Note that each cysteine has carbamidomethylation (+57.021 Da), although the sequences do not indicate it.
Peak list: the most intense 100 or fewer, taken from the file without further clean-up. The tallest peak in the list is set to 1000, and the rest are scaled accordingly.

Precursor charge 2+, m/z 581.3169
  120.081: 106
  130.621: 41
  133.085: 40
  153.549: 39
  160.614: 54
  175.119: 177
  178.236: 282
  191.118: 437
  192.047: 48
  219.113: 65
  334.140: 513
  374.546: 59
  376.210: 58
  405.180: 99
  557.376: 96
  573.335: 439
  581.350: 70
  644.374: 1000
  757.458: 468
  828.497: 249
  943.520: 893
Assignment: AFDAIAALVDR
ID confidence: 0.99
Next best: none
PTMs: none
Elemental formula: C52H84N14O16
Theoretical neutral mass: 1160.6190 Da
Error: +0.2 ppm
Share of listed intensity explained: 85%
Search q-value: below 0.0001
Order not fixed by the main ion series: A1-F2, A7-D10
Peak identities:
F immonium: 120.08
y1: 175.12
a2: 191.12
b2: 219.11
b3: 334.14
b4: 405.18
y5: 573.34
y6: 644.37
y7: 757.46
y8: 828.50
y9: 943.52

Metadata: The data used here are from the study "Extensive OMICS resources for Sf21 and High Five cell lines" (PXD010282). Organisms in this study: Spodoptera frugiperda and Trichoplusia ni. Conditions of this sample: strain: High Five; material: cells; extract: tryptic peptides, high pH reversed-phase prefractionated; method: MaxQuant Andromeda peak list, HCD FTMS. Protein digestion was performed with trypsin. Processing: isotope clusters collapsed and converted to charge 1; other peaks left as measured.